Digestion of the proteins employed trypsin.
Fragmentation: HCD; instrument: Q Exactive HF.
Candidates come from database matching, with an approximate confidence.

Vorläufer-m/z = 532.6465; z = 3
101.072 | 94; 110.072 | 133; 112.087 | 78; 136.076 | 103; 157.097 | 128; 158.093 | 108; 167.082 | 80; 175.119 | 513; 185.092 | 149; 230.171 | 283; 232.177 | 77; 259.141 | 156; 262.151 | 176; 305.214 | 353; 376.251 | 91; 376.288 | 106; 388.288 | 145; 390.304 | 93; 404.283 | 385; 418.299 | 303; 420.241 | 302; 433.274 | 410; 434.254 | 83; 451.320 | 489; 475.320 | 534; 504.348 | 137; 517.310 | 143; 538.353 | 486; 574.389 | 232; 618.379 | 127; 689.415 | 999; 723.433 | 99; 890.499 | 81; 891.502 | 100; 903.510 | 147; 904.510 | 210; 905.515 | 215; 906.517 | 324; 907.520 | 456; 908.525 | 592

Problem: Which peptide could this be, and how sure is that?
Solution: [TMTpro]-VAVDPSGQSK[TMTpro] - 99%

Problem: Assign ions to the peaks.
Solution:
- y1, 451.32
- y2, 538.35
- y4, 723.43
- y6, 907.52
- b1, 404.28
- b2, 475.32
- b3, 574.39
- b4, 689.42
- y6-NH3, 890.50
- a1, 376.29
- Q immonium, 101.07
- tag ion, 305.21

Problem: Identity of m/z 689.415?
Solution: The signal at m/z 689.415 corresponds to b4, namely the first 4 residues (VAVD), charge 1+.

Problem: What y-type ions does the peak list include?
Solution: y1, y2, y4 and y6.

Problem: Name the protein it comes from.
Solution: Polyadenylate-binding protein 8 (PAB8, Q9FXA2), residues 164 to 173 (other genes whose proteins hold it: 3).